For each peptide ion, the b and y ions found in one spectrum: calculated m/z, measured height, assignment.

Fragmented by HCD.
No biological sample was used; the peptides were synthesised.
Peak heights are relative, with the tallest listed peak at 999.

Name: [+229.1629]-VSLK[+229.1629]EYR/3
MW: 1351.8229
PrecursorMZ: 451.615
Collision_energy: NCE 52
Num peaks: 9
175.119 999 y1
329.239 470 b1
338.182 689 y2
416.271 679 b2
443.810 70 b4++
467.225 40 y3
508.331 10 b5++
529.355 140 b3
1024.599 20 y6

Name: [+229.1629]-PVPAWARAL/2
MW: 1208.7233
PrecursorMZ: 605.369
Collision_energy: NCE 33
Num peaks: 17
132.102 50 y1
203.139 120 y2
327.223 40 b1
359.240 40 y3
392.727 20 y7++
426.291 999 b2
430.277 50 y4
504.303 779 b7++
523.344 20 b3
539.822 230 b8++
594.381 400 b4
616.357 40 y5
687.394 30 y6
780.461 210 b5
784.446 919 y7
851.498 130 b6
883.515 80 y8

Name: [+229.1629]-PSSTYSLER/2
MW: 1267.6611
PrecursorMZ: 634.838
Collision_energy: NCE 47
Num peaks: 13
175.119 999 y1
304.162 80 y2
414.255 120 b2
417.246 60 y3
501.287 170 b3
504.278 70 y4
602.335 330 b4
667.341 60 y5
765.398 170 b5
768.389 30 y6
852.430 150 b6
855.421 40 y7
942.453 50 y8

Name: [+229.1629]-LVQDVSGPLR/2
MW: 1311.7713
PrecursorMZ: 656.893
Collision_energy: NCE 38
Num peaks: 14
175.119 566 y1
343.254 699 b1
385.256 67 y3
442.277 67 y4
442.323 300 b2
529.309 133 y5
570.381 166 b3
628.378 999 y6
685.408 899 b4
743.405 100 y7
784.477 166 b5
928.530 233 b7
970.532 266 y9
1138.667 67 b9

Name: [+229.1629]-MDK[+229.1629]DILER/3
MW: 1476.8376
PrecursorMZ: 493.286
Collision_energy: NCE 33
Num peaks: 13
175.119 549 y1
304.162 20 y2
361.211 40 b1
417.246 70 y3
474.765 999 b4++
476.238 130 b2
501.811 250 y6++
530.330 350 y4
531.307 460 b5++
559.324 90 y7++
587.849 390 b6++
645.357 30 y5
652.370 639 b7++

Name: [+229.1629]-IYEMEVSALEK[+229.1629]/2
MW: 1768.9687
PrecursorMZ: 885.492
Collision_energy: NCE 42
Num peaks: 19
343.254 999 b1
376.276 659 y1
505.318 300 y2
506.318 440 b2
618.402 160 y3
635.360 619 b3
689.440 120 y4
766.401 240 b4
776.472 180 y5
875.540 70 y6
895.443 420 b5
994.512 130 b6
1004.583 30 y7
1081.544 90 b7
1135.623 40 y8
1152.581 30 b8
1264.666 10 y9
1265.665 10 b9
1427.729 10 y10

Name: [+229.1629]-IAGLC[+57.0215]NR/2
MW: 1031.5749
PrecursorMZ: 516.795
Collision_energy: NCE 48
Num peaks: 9
175.119 599 y1
289.162 120 y2
343.254 370 b1
414.291 300 b2
449.193 40 y3
471.313 999 b3
584.397 240 b4
619.298 60 y5
690.335 230 y6

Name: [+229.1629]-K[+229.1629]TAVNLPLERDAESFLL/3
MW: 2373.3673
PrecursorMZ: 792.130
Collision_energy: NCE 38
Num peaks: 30
132.102 80 y1
245.186 150 y2
294.218 40 b1++
344.742 110 b2++
380.260 370 b3++
429.794 290 b4++
486.816 999 b5++
543.358 340 b6++
587.428 60 b1
591.884 10 b7++
648.426 60 b8++
688.476 20 b2
712.948 50 b9++
759.513 50 b3
790.998 20 b10++
848.512 50 b11++
858.581 40 b4
884.030 20 b12++
948.551 130 b13++
950.494 30 y8
972.624 100 b5
992.067 240 b14++
1065.602 130 b15++
1079.537 20 y9
1085.708 50 b6
1122.144 20 b16++
1192.621 10 y10
1289.674 210 y11
1402.758 20 y12
1516.801 20 y13

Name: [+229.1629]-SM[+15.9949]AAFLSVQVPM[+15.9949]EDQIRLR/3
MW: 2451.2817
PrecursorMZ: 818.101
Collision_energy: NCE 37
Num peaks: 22
175.119 425 y1
222.656 25 y3++
288.203 150 y2
317.202 125 b1
343.227 999 y5++
400.741 175 y6++
464.238 75 b2
465.262 50 y7++
535.275 100 b3
557.388 25 y4
587.306 125 y9++
606.312 350 b4
636.840 50 y10++
685.447 225 y5
753.380 475 b5
800.474 75 y6
866.464 225 b6
953.496 325 b7
1052.565 100 b8
1173.604 75 y9
1180.623 100 b9
1279.692 50 b10

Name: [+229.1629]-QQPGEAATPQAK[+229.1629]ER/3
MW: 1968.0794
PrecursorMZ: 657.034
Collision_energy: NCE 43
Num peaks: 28
175.119 340 y1
304.162 40 y2
358.229 799 b1
366.732 30 y4++
479.288 410 y6++
486.287 999 b2
529.811 70 y7++
565.330 40 y8++
583.340 10 b3
600.849 140 y9++
640.362 150 b4
661.419 30 y3
693.881 50 y11++
732.457 60 y4
742.407 330 y12++
769.404 310 b5
806.436 30 y13++
840.441 190 b6
860.515 40 y5
897.991 60 b13++
911.478 120 b7
957.568 380 y6
1012.526 60 b8
1058.616 60 y7
1129.653 70 y8
1200.690 50 y9
1386.754 30 y11
1483.807 70 y12

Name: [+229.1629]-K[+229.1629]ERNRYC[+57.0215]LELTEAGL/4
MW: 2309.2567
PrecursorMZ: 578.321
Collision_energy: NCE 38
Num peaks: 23
132.102 679 y1
189.123 529 y2
260.160 40 y3
294.218 50 b1++
358.739 20 b2++
436.790 30 b3++
489.275 30 b7+++
493.811 30 b4++
526.969 50 b8+++
569.984 729 b9+++
587.428 30 b1
607.678 220 b10+++
641.361 380 b11+++
684.375 999 b12+++
708.054 270 b13+++
716.471 20 b2
727.061 170 b14+++
733.409 20 b7++
789.951 60 b8++
854.472 120 b9++
911.014 50 b10++
961.538 20 b11++
1026.059 70 b12++

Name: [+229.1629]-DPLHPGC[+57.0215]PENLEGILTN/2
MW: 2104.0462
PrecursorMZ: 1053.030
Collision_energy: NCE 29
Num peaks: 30
133.061 30 y1
234.108 90 y2
345.197 470 b1
347.193 50 y3
442.250 10 b2
517.298 10 y5
555.334 150 b3
616.800 80 b9++
646.341 10 y6
673.822 230 b10++
692.393 709 b4
730.364 280 b11++
789.446 10 b5
794.885 370 b12++
823.396 999 b13++
846.467 30 b6
879.938 699 b14++
880.935 10 y16++
936.480 350 b15++
987.004 110 b16++
1006.498 90 b7
1099.563 20 y10
1232.593 20 b9
1346.636 20 b10
1413.668 60 y13
1459.720 20 b11
1588.763 20 b12
1645.784 10 b13
1758.868 20 b14
1760.864 30 y16

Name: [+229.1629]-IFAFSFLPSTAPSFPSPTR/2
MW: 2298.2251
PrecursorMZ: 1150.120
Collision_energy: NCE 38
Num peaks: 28
175.119 160 y1
343.254 999 b1
373.219 120 y3
460.251 30 y4
490.323 879 b2
557.304 260 y5
561.360 829 b3
704.373 110 y6
708.428 470 b4
791.405 30 y7
795.460 599 b5
888.457 270 y8
942.529 350 b6
959.495 130 y9
1055.613 300 b7
1060.542 70 y10
1147.574 70 y11
1239.698 10 b9
1244.627 729 y12
1340.745 20 b10
1357.711 170 y13
1411.782 10 b11
1504.779 120 y14
1591.812 170 y15
1738.880 120 y16
1809.917 100 y17
1927.020 10 b16
1956.985 140 y18